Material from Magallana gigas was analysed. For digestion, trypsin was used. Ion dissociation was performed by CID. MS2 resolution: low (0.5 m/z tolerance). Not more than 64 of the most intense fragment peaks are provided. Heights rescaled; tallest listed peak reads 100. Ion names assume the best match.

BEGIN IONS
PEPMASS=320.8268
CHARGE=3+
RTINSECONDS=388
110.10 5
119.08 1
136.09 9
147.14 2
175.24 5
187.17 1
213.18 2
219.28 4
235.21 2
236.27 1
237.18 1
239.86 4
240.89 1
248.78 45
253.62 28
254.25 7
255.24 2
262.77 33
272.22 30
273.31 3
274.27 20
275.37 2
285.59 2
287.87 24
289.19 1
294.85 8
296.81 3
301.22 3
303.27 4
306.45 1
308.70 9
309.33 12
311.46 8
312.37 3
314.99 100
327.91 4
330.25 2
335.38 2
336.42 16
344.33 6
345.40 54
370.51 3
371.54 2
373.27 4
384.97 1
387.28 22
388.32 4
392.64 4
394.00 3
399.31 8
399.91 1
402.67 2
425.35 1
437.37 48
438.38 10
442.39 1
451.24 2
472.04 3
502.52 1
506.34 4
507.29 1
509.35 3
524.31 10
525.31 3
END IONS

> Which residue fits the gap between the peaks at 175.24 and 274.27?
They sit 99.03 apart, and that matches valine (V) (residue mass 99.07).

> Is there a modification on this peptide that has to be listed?
Negative.

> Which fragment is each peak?
175.24 (y1+ +R), 274.27 (y2+ +V), 437.37 (y3+ +Y), 287.87 (y4++ +H), 345.40 (y5++ +D), 272.22 (b2+ +RD), 387.28 (b3+ +D), 524.31 (b4+ +H), 262.77 (b4++), 344.33 (b5++ +Y), 336.42 (y5-H2O++), 506.34 (b4-H2O+), 253.62 (b4-H2O++), 314.99 (parent-H2O+++), 110.10 (immonium H), 136.09 (immonium Y), 388.32 (b3+ 13C), 438.38 (y3+ 13C), 507.29 (b4-H2O+ 13C), 525.31 (b4+ 13C)

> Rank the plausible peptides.
RDDHYVR
Confidence: 99%

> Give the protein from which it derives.
Saccharopine dehydrogenase (NAD(+), L-glutamate-forming) (A0A8W8LL21), residues 313 to 319; it is shared, with other genes numbering 1.